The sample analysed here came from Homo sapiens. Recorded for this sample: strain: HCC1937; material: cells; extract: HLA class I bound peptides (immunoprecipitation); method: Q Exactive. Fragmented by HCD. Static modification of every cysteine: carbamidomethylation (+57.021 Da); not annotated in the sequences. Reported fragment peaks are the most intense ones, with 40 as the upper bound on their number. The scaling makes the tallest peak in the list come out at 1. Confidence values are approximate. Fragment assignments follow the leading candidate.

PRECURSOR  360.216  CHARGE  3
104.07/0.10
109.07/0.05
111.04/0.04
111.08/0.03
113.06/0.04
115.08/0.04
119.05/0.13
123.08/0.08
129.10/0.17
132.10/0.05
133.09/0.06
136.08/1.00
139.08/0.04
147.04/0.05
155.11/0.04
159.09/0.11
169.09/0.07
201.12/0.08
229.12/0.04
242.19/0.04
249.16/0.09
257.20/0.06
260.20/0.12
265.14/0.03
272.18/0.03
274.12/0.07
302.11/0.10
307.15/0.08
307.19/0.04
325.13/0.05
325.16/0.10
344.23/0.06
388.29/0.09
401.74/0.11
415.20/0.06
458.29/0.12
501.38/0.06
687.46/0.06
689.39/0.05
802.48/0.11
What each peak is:
132.10	y1
260.20	y2
388.29	y3
501.38	y4
687.46	y5
344.23	y5++
802.48	y6
401.74	y6++
458.29	y7++
242.19	y2-H2O
249.16	a2
201.12	int. LD-CO
229.12	int. LD
257.20	int. KK
274.12	int. DW-CO
302.11	int. DW
415.20	int. LDW
136.08	imm(Y)
159.09	imm(W)
Peptide: YLDWIKKI
Match confidence: 0.99
Formula: C54H83N11O12
Share of listed intensity explained: 65%
Bond coverage: 7 of 7
Observed mass: 1077.626 Da